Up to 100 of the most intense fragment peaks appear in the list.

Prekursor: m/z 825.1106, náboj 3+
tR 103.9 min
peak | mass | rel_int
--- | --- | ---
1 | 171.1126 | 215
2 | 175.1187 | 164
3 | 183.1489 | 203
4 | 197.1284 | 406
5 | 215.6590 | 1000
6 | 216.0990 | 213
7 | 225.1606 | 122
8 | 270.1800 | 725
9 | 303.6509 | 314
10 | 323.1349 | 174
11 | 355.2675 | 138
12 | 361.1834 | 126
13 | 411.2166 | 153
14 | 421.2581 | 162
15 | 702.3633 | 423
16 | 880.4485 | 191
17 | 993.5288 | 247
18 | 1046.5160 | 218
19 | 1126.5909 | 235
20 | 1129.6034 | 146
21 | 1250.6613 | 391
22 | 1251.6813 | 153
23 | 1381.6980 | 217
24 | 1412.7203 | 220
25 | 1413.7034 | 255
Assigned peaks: y1 = 175.1187; y3 = 421.2581; y7 = 880.4485; y8 = 993.5288; y11 = 1250.6613; y12 = 1381.6980; b2 = 171.1126; b3 = 270.1800
Interpretation: IGVLPVVDGNQMSGIITDKDVFR
ID confidence: 90%
Molecular formula: C109H181N29O34S
Mass error: +2.2 ppm
Explained intensity: 34%
Bond coverage: 8 of 22
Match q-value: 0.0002
Species: Streptococcus mutans
Observed mass: 2472.310 Da

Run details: The sample analysed here came from Streptococcus mutans serotype C. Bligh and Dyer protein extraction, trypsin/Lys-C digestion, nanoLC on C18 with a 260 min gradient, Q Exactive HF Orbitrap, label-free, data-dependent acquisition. Enzyme used for proteolysis: trypsin. Mass spectrometer: Q Exactive HF.